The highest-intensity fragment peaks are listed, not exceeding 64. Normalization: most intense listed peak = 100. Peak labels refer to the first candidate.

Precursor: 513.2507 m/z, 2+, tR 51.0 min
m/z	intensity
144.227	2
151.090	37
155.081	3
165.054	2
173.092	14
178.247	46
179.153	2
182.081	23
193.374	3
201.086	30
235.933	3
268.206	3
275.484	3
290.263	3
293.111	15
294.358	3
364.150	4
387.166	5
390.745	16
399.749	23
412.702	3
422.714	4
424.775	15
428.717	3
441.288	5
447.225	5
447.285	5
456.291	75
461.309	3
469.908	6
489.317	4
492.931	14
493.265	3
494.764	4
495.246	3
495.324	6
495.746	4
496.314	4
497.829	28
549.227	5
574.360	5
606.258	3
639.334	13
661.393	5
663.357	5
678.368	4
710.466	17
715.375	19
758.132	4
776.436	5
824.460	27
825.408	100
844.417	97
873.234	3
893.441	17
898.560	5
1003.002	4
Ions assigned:
| m/z | ion |
|---|---|
| 182.081 | y1 +Y |
| 639.334 | y5 |
| 825.408 | y6 +W |
| 201.086 | b2 +AE |
| 387.166 | b3 +W |
| 715.375 | b6 +KSL |
| 844.417 | b7 +E |
| 422.714 | b7(2+) |
| 293.111 | y2-18 |
| 173.092 | a2 |
Potential peptides:
  AEWKSLEY (prob. 95%)
PTMs: none
Mass error: +0.3 ppm
Bond coverage: 4 of 7
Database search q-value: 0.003
Protein match: DNA-dependent protein kinase catalytic subunit (PRKDC, P78527)
Residues whose order the peaks leave open: A1-E2, K4-L6

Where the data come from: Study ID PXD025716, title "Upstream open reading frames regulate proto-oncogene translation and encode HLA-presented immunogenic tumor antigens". Biological source: Homo sapiens. Sample conditions: material: CD34-enriched hematopoietic progenitor cells from mobilized blood; clinical group: benign (no hematological malignancy); extract: HLA class I peptides (W6/32 immunoaffinity); method: nano-LC-MS/MS, Orbitrap Fusion Lumos, CID, positive. Peptides analyzed as is, no protease digest. Ions fragmented via CID.